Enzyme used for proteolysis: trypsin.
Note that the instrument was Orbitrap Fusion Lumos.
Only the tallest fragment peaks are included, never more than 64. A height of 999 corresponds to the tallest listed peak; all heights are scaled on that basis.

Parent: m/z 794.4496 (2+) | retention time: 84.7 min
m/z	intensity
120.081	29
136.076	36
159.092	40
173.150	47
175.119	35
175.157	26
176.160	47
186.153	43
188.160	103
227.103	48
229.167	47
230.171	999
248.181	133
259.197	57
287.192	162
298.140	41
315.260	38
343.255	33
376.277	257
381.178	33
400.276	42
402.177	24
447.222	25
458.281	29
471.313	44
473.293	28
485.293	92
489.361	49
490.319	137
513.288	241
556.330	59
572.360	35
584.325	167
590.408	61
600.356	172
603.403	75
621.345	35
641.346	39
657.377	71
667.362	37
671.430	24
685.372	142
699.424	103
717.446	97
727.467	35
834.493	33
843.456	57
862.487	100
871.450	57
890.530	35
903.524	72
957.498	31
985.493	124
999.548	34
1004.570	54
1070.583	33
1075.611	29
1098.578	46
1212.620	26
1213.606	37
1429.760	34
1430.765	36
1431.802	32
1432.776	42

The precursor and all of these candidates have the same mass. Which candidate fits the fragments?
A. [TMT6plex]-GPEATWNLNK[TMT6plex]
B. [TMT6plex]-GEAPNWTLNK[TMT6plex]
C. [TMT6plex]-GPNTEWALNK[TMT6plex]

(A)

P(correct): 0.99
Peak labels: [(230.171, "whole tag"), (376.277, "y1+"), (513.288, "b3+"), (584.325, "b4+"), (287.192, "b1+"), (685.372, "b5+"), (490.319, "y2+"), (985.493, "b7+"), (717.446, "y4+"), (485.293, "a3+"), (603.403, "y3+"), (903.524, "y5+"), (657.377, "a5+"), (556.330, "a4+"), (843.456, "a6+"), (871.450, "b6+"), (259.197, "a1+"), (1004.570, "y6+"), (1098.578, "b8+"), (298.140, "PEA internal"), (159.092, "imm. W"), (667.362, "b5-H2O+"), (1070.583, "a8+"), (957.498, "a7+"), (1075.611, "y7+"), (473.293, "y2-NH3+"), (1212.620, "b9+"), (402.177, "TWN internal")]
Likely co-fragmented peptide: [TMT6plex]-LGAEVYHTLK[TMT6plex] (2+), giving b2+ 400.276, b3+ 471.313, y2+ 489.361, y3+ 590.408, b4+ 600.356, b5+ 699.424, y4+ 727.467, b6+ 862.487, y5+ 890.530, b7+ 999.548